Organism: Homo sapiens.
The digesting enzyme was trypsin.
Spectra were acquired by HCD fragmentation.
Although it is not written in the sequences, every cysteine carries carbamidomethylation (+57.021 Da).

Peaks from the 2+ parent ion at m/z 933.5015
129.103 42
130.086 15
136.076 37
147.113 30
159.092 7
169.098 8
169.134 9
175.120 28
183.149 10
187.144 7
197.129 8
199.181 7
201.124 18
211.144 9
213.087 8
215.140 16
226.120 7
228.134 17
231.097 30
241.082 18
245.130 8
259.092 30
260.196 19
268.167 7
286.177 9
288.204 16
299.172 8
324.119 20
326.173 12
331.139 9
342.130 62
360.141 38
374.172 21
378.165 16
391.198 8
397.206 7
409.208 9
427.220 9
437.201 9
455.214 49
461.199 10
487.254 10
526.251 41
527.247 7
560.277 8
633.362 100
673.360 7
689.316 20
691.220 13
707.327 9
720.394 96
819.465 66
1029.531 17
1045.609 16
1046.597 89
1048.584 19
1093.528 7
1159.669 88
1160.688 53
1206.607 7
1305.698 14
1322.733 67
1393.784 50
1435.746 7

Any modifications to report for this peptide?
No reportable modification.

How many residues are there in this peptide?
Length: 16 residues.

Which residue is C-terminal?
K, that is, lysine.

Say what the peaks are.
147.11 is y1 +K; 260.20 is y2 +L; 633.36 is y5 +PFE; 720.39 is y6 +S; 819.47 is y7 +V; 1046.60 is y9 +NI; 1159.67 is y10 +L; 1322.73 is y11 +Y; 1393.78 is y12 +A; 259.09 is b2 +EE; 360.14 is b3 +T; 707.33 is b6 +LAY; 129.10 is y1-H2O; 130.09 is y1-NH3; 1305.70 is y11-NH3; 241.08 is b2-H2O; 342.13 is b3-H2O; 455.21 is b4-H2O; 526.25 is b5-H2O; 689.32 is b6-H2O; 1029.53 is b9-H2O; 231.10 is a2; 187.14 is TL-CO internal; 197.13 is TL-H2O internal; 215.14 is TL internal; 228.13 is LN internal; 245.13 is PF internal; 268.17 is TLA-H2O internal; 286.18 is TLA internal; 374.17 is PFE internal; 391.20 is YLN internal; 487.25 is PFEL internal; 136.08 is imm Y

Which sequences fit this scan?
EETLAYLNIVSPFELK
Confidence: firm, 99%